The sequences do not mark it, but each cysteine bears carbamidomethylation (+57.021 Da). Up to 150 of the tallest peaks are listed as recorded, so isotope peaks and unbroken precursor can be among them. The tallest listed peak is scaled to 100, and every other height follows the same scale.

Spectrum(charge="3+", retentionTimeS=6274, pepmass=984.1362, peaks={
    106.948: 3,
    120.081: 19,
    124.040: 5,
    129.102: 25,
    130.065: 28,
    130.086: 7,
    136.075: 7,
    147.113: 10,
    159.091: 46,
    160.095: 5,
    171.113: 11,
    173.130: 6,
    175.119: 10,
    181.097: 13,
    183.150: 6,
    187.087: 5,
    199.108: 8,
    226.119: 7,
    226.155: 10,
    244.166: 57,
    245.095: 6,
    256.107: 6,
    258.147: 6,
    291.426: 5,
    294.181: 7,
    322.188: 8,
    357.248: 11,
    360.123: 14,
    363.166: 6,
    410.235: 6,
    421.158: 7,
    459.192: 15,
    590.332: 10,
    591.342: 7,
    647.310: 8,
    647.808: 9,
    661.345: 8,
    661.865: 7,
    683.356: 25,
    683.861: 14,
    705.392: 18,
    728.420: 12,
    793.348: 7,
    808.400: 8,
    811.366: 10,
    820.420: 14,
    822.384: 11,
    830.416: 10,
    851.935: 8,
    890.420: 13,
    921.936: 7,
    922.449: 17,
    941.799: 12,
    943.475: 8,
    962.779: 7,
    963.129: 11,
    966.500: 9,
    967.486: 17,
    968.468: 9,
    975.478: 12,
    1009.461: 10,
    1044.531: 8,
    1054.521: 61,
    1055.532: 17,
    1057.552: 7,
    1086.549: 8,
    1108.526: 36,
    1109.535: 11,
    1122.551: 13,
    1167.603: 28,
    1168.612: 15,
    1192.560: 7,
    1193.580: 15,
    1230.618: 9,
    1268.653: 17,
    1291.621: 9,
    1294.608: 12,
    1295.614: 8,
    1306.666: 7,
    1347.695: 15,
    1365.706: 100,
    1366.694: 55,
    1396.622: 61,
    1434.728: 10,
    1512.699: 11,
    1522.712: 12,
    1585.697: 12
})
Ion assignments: 147.113 is y1 +K, 244.166 is y2 +P, 357.248 is y3 +L, 705.392 is y6 +NSF, 820.420 is y7 +D, 967.486 is y8 +F, 1054.521 is y9 +S, 1167.603 is y10 +L, 1268.653 is y11 +T, 1365.706 is y12 +P, 683.356 is y12²⁺, 921.936 is y16²⁺, 590.332 is b5, 808.400 is b7 +AM(+15.99), 922.449 is b9 +GG, 1108.526 is b10 +W, 1294.608 is b11 +W, 647.808 is b11²⁺, 1585.697 is b14 +SGM(+15.99), 793.348 is b14²⁺, 129.102 is y1-H2O, 130.086 is y1-NH3, 226.155 is y2-H2O, 1347.695 is y12-H2O, 1044.531 is b10-CH4SO, 171.113 is int. PT-CO, 181.097 is int. PT-H2O, 199.108 is int. PT, 245.095 is int. M(+15.99)P, 363.166 is int. TNF, 120.081 is imm(F), 159.091 is imm(W), 160.095 is imm(W)+i, 683.861 is y12²⁺+i, 1055.532 is y9+i, 1109.535 is b10+i, 1168.612 is y10+i, 1295.614 is b11+i
Sequence: KVTNFAM(+15.99)GGWWSGM(+15.99)PTLSFDNSFLPK
Probability correct: 99%
Monoisotopic mass: 2949.3830 Da | Error: +1.3 ppm | Backbone bonds with an ion: 15 of 25 | Protein: Rhodanese-like domain-containing protein 11 (KIW84_053472, A0A9D4WSS5) | Taxon: Pisum sativum | Precursor neutral mass: 2949.387 Da | Order taken from the database: K1-F5, A6-M7, S12-M14, N21-F23

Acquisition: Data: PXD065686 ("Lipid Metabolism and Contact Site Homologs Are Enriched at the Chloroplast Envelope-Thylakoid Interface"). The sample was obtained from Lathyrus oleraceus. Sample conditions: material: chloroplast membrane fraction; extract: sucrose gradient membrane fraction, in-gel tryptic digest. Proteins were cut into peptides with trypsin. The measurements were made on Orbitrap Eclipse.